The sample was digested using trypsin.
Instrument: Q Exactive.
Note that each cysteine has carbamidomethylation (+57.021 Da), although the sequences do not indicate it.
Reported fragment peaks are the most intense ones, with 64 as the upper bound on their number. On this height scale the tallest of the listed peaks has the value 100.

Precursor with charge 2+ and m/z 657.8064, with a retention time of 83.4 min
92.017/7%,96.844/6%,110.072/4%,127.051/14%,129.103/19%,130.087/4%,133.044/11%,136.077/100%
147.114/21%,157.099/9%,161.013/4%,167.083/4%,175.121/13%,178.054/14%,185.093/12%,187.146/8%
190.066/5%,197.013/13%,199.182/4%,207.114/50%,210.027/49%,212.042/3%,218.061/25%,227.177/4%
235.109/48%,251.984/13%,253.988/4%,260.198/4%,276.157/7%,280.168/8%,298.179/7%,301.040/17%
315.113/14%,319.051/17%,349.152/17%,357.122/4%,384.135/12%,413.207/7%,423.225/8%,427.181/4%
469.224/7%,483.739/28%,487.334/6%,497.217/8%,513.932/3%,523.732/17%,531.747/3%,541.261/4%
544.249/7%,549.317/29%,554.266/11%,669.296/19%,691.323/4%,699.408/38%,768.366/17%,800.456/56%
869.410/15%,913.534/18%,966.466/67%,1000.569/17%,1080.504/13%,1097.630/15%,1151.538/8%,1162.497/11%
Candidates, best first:
- YANPTVDMFEK	high, 99%
Modifications: none; Molecular formula: C59H87N13O19S; Mass error: +1.6 ppm; Explained intensity: 48%; Bond coverage: 10 of 10; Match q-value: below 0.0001; Precursor neutral mass: 1313.598 Da
Assignments: imm Y (136.08), y8 (966.47), a2 (207.11), b2 (235.11), y8^2+ (483.74), y1 (147.11), y5 (669.30), y1-H2O (129.10), b3 (349.15), y6 (768.37), y7 (869.41), y9 (1080.50), y4 (554.27), y10 (1151.54), y3 (423.23), internal PTV-H2O (280.17), internal PTVD (413.21), y2 (276.16), internal PTVDM (544.25), internal PTV (298.18), y1-NH3 (130.09), y9-H2O^2+ (531.75)
Likely interfering peptide: CGPSITPDNLLK/2 at m/z 657.84, with b2 (218.06), y2 (260.20), b3 (315.11), y6 (699.41), y7 (800.46), y9 (1000.57), y10 (1097.63)